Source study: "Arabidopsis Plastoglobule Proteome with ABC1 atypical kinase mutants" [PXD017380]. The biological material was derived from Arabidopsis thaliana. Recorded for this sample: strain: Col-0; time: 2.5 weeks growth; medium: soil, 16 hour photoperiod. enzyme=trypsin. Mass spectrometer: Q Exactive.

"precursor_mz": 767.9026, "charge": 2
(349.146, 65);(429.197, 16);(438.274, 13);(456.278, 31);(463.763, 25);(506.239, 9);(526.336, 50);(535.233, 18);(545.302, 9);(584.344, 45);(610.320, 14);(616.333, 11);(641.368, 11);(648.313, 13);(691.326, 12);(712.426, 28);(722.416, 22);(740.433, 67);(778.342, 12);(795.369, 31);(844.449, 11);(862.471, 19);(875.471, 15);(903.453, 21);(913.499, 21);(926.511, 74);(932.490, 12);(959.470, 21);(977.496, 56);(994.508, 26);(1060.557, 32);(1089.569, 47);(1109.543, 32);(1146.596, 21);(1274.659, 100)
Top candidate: DVKIQGVWYGQLE
Confidence in the match: uncertain
Alternatives: DVKIQGVWYGQIE [uncertain]
Leucine and isoleucine cannot be told apart here.
Precursor neutral mass: 1533.791 Da
Fragment annotation for the first candidate:
* 429.197 = y4-NH3
* 438.274 = b4-H2O
* 456.278 = b4
* 463.763 = b8++
* 506.239 = internal-GVWY
* 535.233 = internal-WYGQ
* 584.344 = b5
* 641.368 = b6
* 722.416 = b7-H2O
* 740.433 = b7
* 778.342 = y6-NH3
* 795.369 = y6
* 926.511 = b8
* 1089.569 = b9
* 1146.596 = b10
* 1274.659 = b11